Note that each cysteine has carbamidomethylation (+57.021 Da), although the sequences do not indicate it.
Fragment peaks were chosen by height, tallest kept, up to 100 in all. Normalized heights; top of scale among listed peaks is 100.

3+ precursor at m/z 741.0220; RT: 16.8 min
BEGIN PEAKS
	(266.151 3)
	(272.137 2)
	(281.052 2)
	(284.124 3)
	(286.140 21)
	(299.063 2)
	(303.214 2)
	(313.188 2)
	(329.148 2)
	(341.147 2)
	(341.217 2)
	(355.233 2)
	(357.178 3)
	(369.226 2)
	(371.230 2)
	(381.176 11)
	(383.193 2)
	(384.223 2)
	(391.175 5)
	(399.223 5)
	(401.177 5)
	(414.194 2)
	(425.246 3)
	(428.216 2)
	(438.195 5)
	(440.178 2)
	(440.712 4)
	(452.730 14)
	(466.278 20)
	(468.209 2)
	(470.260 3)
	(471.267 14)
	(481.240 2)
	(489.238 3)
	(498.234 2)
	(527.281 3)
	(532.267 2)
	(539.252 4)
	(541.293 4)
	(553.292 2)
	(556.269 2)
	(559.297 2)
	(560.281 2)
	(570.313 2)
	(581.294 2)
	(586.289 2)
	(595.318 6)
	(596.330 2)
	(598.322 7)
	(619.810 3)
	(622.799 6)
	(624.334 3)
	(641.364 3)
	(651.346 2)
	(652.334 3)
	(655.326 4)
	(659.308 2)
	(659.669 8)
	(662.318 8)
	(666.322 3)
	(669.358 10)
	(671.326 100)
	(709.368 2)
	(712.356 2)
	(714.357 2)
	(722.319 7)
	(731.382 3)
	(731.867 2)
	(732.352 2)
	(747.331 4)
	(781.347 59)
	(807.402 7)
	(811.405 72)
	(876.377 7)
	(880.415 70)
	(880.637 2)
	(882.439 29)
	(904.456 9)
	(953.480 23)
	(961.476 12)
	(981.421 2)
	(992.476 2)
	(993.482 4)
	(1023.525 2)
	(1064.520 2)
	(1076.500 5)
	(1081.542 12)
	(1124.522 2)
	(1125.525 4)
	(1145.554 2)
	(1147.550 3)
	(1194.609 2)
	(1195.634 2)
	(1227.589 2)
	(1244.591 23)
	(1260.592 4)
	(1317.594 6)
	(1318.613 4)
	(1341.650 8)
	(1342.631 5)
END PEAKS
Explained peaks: 671.326 = y13++, 880.415 = b8+, 781.347 = b7+, 1244.591 = y12+, 286.140 = internal-ADV, 466.278 = y4+, 452.730 = y8++, 961.476 = y9+, 381.176 = internal-PPAD, 904.456 = y8+, 1341.650 = y13+, 662.318 = y13-H2O++, 807.402 = y7+, 1317.594 = b13+, 622.799 = y12++, 595.318 = y5+, 401.177 = b3+, 1076.500 = y10+, 438.195 = internal-PPADG, 391.175 = b7++, 1260.592 = b12+, 440.712 = b8++, 266.151 = internal-PPA, 489.238 = b9++, 1147.550 = y11+, 666.322 = b6+, 284.124 = internal-PAD, 481.240 = y9++, 498.234 = b4+, 1145.554 = b11+, 369.226 = y3+, 659.308 = b13++, 383.193 = internal-PADV, 341.147 = internal-PADG, 272.137 = b2+, 712.356 = y14-NH3++
Best hit: RDEPPADVPPADGPPDEPPPR
Match confidence: firm
Close rivals: none found
Mods: none | Theoretical neutral mass: 2220.0447 Da | Precursor error: -0.2 ppm | Matched intensity: 58% | Bonds covered: 15 of 20 | From protein: Stringent starvation protein B (MXAN_2058, Q1DAN6) | Position in protein: 144-164 | Neutral mass: 2220.044 Da | Stretches of unproven order: R1-D2, P5-A6, P15-D16, P19-R21

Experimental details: In terms of species, the sample is from Myxococcus xanthus DK 1622. Sample conditions: strain: DK1622 background; material: cells. The enzyme used for digestion was trypsin. Mass spectrometer Orbitrap Exploris 480, fragmentation HCD.